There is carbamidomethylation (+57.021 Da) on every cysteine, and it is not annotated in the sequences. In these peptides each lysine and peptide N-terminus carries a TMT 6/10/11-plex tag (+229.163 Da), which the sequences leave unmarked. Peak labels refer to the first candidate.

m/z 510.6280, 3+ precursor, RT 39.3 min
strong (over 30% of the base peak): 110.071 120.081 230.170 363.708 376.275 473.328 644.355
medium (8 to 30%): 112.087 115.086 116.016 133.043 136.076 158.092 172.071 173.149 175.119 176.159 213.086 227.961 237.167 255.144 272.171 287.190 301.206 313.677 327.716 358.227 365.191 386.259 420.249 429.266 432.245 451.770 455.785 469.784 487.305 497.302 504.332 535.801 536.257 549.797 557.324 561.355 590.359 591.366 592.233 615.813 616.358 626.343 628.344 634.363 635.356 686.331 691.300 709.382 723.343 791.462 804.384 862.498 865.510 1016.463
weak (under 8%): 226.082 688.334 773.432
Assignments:
230.170  cleaved tag
376.275  y1
473.328  y2
644.355  b4
429.266  b2
557.324  b3
237.167  y2++
626.343  b4-H2O
301.206  b1
616.358  a4
773.432  y5
Putative IDs:
- AQQSIGNEPK - 99%
Error: +0.4 ppm | Matched intensity: 32% | Precursor neutral mass: 1528.862 Da

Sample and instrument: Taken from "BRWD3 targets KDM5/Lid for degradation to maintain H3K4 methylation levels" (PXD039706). Sample from Drosophila melanogaster. Sample details: material: embryos; time: 18-24 h after egg laying; extract: anti-HA immunoprecipitation; mixed conditions: BRWD3-HA IP and Oregon-R control IP, 3 replicates each. Proteins were proteolysed with trypsin. Fragmentation: HCD; instrument: Orbitrap Fusion.